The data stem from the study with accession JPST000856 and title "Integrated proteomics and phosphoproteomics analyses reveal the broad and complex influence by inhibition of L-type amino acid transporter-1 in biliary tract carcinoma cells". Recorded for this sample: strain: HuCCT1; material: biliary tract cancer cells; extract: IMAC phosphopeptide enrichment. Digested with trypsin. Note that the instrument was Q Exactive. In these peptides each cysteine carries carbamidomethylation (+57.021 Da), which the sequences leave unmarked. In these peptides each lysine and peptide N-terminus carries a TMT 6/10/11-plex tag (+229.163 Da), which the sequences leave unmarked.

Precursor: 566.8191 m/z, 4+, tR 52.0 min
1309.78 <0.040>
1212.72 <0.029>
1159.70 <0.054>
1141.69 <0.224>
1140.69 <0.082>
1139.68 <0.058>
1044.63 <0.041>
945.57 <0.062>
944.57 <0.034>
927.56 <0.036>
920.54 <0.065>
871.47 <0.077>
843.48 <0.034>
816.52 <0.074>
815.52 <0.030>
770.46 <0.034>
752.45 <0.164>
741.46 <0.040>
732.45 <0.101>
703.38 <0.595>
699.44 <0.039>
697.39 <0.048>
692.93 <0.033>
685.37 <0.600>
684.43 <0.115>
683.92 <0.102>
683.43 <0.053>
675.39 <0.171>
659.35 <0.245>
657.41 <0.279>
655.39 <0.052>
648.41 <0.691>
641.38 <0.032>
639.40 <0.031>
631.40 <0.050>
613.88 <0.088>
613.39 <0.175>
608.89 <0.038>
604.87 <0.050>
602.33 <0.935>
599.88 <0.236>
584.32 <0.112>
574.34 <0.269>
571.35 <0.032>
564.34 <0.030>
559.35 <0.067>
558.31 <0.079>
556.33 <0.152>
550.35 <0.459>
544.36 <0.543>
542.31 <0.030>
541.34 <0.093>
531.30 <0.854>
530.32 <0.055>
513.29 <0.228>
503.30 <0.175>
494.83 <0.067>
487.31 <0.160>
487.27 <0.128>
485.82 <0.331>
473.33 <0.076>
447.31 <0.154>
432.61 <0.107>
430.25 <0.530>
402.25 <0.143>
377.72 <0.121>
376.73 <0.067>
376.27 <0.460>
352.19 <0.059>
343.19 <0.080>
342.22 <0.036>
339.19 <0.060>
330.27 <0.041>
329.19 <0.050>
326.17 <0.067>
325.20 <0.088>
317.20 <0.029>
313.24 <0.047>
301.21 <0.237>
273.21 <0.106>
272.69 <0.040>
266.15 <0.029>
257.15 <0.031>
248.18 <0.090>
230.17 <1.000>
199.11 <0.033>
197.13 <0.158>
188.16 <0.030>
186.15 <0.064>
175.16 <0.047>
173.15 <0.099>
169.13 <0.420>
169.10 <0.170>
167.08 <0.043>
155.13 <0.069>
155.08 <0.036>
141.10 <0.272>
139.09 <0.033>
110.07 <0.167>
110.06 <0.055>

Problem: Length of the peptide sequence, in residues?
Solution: A total of 15 residues.

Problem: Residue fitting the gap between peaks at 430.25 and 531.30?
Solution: It works out to 101.05, which fits threonine (T) (residue mass 101.05).

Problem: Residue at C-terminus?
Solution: That is lysine (K).

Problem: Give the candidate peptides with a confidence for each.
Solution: AETATPAPVEKS[+79.9663]PAK
Estimated probability: 99%

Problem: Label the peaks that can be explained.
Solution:
* 141.10 = PA-CO internal
* 169.10 = PA internal
* 169.13 = PV-CO internal
* 197.13 = PV internal
* 199.11 = TP internal
* 230.17 = tag ion
* 266.15 = PAP internal
* 272.69 = y3(2+)
* 273.21 = a1
* 301.21 = b1
* 326.17 = PVE internal
* 376.27 = y1
* 402.25 = a2
* 430.25 = b2
* 447.31 = y2
* 485.82 = y5-H3PO4(2+)
* 487.31 = EK internal
* 503.30 = a3
* 513.29 = b3-H2O
* 531.30 = b3
* 544.36 = y3
* 550.35 = y6-H3PO4(2+)
* 574.34 = a4
* 584.32 = b4-H2O
* 599.88 = y7-H3PO4(2+)
* 602.33 = b4
* 613.39 = y4-H3PO4
* 648.41 = y8-H3PO4(2+)
* 675.39 = a5
* 683.43 = PVEK internal
* 683.92 = y9-H3PO4(2+)
* 684.43 = y9-H3PO4(2+) M+1
* 685.37 = b5-H2O
* 697.39 = y8(2+)
* 703.38 = b5
* 732.45 = y10-H3PO4(2+)
* 843.48 = a7
* 871.47 = b7

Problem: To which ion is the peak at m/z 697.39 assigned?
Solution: m/z 697.39 is y8(2+): the last 8 residues (PVEKSPAK), charge 2+.

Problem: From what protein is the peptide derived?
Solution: Histone H1.5 (H1-5, P16401), residues 7 to 21.